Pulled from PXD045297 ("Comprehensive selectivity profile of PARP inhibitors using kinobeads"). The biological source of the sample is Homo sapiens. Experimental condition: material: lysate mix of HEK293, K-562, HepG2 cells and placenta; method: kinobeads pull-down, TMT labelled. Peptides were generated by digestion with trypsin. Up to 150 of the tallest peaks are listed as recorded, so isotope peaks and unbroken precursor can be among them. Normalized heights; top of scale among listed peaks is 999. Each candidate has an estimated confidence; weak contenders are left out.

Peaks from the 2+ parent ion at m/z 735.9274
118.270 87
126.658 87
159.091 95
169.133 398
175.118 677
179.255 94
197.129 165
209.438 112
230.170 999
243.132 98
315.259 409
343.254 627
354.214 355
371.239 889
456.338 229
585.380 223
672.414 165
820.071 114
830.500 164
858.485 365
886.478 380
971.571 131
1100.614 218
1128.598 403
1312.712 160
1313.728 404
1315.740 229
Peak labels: [(159.09, "Imm-W"), (169.13, "int(PV-CO)"), (175.12, "y1"), (197.13, "int(PV)"), (230.17, "tag ion"), (243.13, "int(IE)"), (315.26, "a1"), (343.25, "b1"), (354.21, "y3-NH3"), (371.24, "y3"), (456.34, "b2"), (585.38, "b3"), (672.41, "b4"), (830.50, "a5"), (858.49, "b5"), (886.48, "y7"), (971.57, "b6"), (1100.61, "b7"), (1128.60, "y9")]
Plausible peptides:
  (+229.16)-LIESWLEPVR: 99%
Formula: C66[13C]4H112N15[15N]O18; Monoisotopic mass: 1469.8445 Da; Precursor mass error: -2.9 ppm; Share of listed intensity explained: 84%; Backbone bonds with an ion: 8 of 9; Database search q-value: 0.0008; Neutral mass: 1469.840 Da; Peptide ends: one end was not made by the enzyme